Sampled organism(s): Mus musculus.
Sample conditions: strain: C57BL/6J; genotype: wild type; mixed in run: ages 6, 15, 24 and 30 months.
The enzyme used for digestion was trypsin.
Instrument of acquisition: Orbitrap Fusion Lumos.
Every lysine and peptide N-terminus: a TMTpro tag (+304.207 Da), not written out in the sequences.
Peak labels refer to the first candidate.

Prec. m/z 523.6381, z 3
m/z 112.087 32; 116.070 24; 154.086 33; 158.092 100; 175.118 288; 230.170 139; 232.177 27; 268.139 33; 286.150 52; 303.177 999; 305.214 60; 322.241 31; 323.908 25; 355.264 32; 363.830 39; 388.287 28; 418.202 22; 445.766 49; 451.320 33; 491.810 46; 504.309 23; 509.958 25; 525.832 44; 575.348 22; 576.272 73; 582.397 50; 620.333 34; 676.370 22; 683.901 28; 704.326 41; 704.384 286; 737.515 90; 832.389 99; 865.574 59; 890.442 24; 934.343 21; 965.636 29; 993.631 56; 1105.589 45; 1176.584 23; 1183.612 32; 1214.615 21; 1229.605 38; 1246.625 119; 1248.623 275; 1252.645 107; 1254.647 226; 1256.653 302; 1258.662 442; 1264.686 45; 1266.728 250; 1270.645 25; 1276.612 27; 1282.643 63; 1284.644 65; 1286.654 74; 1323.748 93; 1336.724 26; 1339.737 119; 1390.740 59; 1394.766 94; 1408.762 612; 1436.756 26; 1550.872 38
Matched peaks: y1 +R 175.118 | y3 +GA 303.177 | y4 +D 418.202 | y6 +GT 576.272 | y7 +Q 704.326 | y8 +Q 832.389 | b1 +K 737.515 | b2 +Q 865.574 | b3 +Q 993.631 | b4^2 +G 525.832 | b6 +TD 1266.728 | b7 +G 1323.748 | y1-NH3 158.092 | y3-NH3 286.150 | a3 965.636 | immonium R-NH3 112.087 | cleaved tag 305.214
Call: KQQGTDGAR
Estimated probability: 0.99
Could also be: -
Mods: only the fixed ones
Theoretical neutral mass: 1567.8927 Da
Precursor error: -0.2 ppm
Explained intensity: 38%
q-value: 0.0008
From protein: Osteoclast-stimulating factor 1 (Ostf1, Q62422)
Location: 192-200
Taxon: Mus musculus
Neutral mass: 1567.892 Da
Residues whose order the peaks leave open: none